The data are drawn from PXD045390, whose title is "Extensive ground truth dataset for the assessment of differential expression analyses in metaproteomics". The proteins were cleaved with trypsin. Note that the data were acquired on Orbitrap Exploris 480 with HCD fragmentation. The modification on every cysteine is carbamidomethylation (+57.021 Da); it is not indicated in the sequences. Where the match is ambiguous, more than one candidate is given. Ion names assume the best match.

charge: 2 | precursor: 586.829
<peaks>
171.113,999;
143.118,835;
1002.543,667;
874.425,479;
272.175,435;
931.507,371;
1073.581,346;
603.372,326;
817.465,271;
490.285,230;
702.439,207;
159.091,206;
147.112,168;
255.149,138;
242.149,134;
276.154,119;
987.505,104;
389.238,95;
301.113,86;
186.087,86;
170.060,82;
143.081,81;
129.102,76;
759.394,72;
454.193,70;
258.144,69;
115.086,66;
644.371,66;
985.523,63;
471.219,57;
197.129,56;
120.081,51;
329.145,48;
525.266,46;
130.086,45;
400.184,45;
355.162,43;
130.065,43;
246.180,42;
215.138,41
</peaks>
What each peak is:
115.09: internal-AA-CO
129.10: y1-H2O
130.09: y1-NH3
143.08: internal-AA
143.12: a2
147.11: y1
171.11: b2
186.09: internal-AN
197.13: internal-LT-H2O
215.14: internal-LT
242.15: b3
258.14: y2-H2O
276.15: y2
301.11: internal-AND
329.15: internal-NDV
389.24: y3
400.18: internal-ANDV
454.19: b5-NH3
471.22: b5
490.29: y4
603.37: y5
702.44: y6
817.47: y7
931.51: y8
985.52: y9-NH3
1002.54: y9
1073.58: y10
Match: VAANDVLTIEK (confident)
Modifications: none
Molecular formula: C51H89N13O18
Theoretical neutral mass: 1171.6449 Da
Share of listed intensity explained: 76%
Backbone bonds with an ion: 10 of 10
Neutral mass: 1171.643 Da
Residues whose order the peaks leave open: none
Another precursor seems to contribute: WIDDGNNIVK (2+), giving y2 246.18, y6 644.37, y7 759.39, y8 874.43, y9 987.51